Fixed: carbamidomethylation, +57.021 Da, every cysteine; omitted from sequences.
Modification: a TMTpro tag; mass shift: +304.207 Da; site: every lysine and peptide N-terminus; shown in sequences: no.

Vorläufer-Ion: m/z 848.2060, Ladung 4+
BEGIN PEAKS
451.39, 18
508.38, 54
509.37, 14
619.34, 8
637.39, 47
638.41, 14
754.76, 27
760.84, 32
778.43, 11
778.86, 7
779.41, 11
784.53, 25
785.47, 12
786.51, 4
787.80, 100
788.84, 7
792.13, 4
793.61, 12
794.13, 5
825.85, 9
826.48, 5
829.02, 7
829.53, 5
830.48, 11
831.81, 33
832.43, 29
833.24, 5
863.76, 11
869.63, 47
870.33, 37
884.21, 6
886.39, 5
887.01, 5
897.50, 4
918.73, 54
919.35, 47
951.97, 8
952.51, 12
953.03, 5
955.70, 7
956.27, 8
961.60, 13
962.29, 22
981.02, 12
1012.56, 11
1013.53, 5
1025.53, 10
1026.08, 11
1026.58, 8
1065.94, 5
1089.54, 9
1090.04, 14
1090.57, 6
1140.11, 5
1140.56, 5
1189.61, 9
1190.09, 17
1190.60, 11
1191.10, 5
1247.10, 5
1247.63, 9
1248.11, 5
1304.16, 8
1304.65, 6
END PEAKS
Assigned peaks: 451.39: y1, 508.38: y2, 637.39: y3, 784.53: y4, 897.50: y5, 1012.56: y6, 1190.60: y15++, 778.43: b9++, 829.02: b10++, 952.51: b12++, 1025.53: b13++, 1090.04: b14++, 1140.11: b15++, 1190.09: b16++, 1247.63: b17++, 1304.16: b18++, 619.34: y3-H2O, 826.48: a5, 509.37: y2 isotope, 638.41: y3 isotope, 785.47: y4 isotope, 1013.53: y6 isotope
Likeliest peptide: AAEDYGVIKTDMFQTVDLFEGK, 0.99
Modifications: only the fixed ones; Precursor error: -2.9 ppm; Intensity explained: 33%; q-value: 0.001; Protein's organism: Homo sapiens; Residues the ladder does not order: A1-V7, I8-K9, D11-M12

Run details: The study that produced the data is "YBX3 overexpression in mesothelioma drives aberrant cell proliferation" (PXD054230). The biological source of the sample is Homo sapiens. OOPS (AGPC phase partition) interfaces and inputs solubilised in RapiGest, reduced, alkylated, trypsin digested, TMTpro labelled, high-pH reverse-phase fractionated; nano-LC C18 on Orbitrap Eclipse, DDA with TMT MS2/MS3. Experimental condition: material: cultured cells; mixed conditions: mesothelioma patient-derived cell lines 7T, 8T, 13T and healthy primary control cells. The peptides result from digestion with trypsin. Ion dissociation was performed by CID. Low-resolution MS/MS; allow 0.5 m/z on fragment masses.